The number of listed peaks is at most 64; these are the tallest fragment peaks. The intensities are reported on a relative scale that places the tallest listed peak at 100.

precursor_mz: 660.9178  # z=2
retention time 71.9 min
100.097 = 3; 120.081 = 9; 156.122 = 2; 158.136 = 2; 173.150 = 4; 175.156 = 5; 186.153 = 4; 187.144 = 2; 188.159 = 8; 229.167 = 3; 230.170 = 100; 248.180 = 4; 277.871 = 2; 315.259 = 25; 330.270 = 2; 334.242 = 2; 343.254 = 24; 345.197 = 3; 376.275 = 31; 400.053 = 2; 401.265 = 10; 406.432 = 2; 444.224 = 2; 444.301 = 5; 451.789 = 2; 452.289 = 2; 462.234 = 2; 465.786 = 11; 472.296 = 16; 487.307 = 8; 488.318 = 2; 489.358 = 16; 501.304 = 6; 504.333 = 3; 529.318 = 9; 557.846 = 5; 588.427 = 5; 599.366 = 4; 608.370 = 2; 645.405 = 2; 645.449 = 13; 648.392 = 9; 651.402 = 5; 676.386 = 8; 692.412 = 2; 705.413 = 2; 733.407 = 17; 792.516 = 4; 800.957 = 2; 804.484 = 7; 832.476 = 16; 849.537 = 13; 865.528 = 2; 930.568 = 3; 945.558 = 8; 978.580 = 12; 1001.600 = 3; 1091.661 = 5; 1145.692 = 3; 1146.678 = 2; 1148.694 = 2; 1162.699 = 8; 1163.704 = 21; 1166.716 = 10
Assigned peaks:
376.275 → y1 +K[+229.1629]
489.358 → y2 +L
588.427 → y3 +V
645.449 → y4 +G
792.516 → y5 +F
849.537 → y6 +G
978.580 → y7 +E
343.254 → b1 +[+229.1629]-I
472.296 → b2 +E
529.318 → b3 +G
676.386 → b4 +F
733.407 → b5 +G
832.476 → b6 +V
945.558 → b7 +L
315.259 → a1
444.301 → a2
648.392 → a4
705.413 → a5
804.484 → a6
120.081 → F immonium
230.170 → tag ion
Candidate: [+229.1629]-IEGFGVLK[+229.1629]
Probability: 99%
Modified residues: a TMT 6/10/11-plex tag on the N-terminus and a TMT 6/10/11-plex tag on K8
Theoretical neutral mass: 1319.8219 Da
Precursor error: -0.6 ppm
Cleavages seen: 7 of 7
Taxon: Oryctolagus cuniculus
Neutral mass: 1319.821 Da
Order taken from the database: none
Likely interfering peptide: [+229.1629]-K[+229.1629]VDEAITLFQK[+229.1629]/3 at m/z 660.41, with y2 504.333, y3 651.402, y5 865.528, b4 930.568, b5 1001.600

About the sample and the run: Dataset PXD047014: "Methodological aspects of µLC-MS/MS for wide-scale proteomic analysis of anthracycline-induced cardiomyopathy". The sample was sourced from Oryctolagus cuniculus. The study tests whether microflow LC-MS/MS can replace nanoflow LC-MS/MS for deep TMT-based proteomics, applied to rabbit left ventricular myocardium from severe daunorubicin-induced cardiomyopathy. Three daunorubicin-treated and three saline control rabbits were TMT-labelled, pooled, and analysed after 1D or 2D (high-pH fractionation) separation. Conditions of this sample: strain: New Zealand White; material: left ventricular myocardium; tmt channels: daunorubicin-treated and saline control, 3 animals each. Digest: trypsin. Acquisition details: instrument Q Exactive, fragmentation HCD.